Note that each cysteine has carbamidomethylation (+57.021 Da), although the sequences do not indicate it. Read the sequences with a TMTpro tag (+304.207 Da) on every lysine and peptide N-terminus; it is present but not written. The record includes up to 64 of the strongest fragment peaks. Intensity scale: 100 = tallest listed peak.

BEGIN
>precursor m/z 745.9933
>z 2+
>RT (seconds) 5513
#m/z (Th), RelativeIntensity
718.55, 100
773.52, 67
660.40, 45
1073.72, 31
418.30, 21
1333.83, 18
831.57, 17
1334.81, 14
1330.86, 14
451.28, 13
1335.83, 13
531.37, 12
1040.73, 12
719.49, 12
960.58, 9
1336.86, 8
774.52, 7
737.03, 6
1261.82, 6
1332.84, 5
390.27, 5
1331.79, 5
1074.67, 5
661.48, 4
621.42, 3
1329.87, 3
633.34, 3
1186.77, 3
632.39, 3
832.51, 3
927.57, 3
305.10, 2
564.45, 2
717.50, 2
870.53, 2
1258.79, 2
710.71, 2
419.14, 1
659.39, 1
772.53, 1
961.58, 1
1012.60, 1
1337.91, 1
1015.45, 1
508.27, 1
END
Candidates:
1. ILEIPGLK | 99%
Mods: only the fixed ones
Molecular formula: C58[13C]14H125N11[15N]4O17
Theoretical neutral mass: 1489.9729 Da
Error: -0.6 ppm
Matched intensity: 78%
Bonds covered: 7 of 7
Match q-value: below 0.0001
Organism: Streptomyces formicae
Order not fixed by the main ion series: none
Peak labels:
y4	718.55
b4	773.52
b3	660.40
y7	1073.72
b1	418.30
y5	831.57
y1	451.28
b2	531.37
b7	1040.73
y4 13C	719.49
y6	960.58
b4 13C	774.52
p-H2O 2+	737.03
a1	390.27
y7 13C	1074.67
b3 13C	661.48
y3	621.42
a3	632.39
y5 13C	832.51
b6	927.57
y2	564.45
b5	870.53
b1 13C	419.14
y6 13C	961.58

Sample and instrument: Sample origin: Streptomyces formicae. Conditions of this sample: material: whole-cell biomass; medium: SFM agar; time: 5 days growth. Protein cleavage by trypsin. MS/MS on Orbitrap Eclipse, fragmentation by CID. Expect fragment mass errors of up to 0.5 m/z.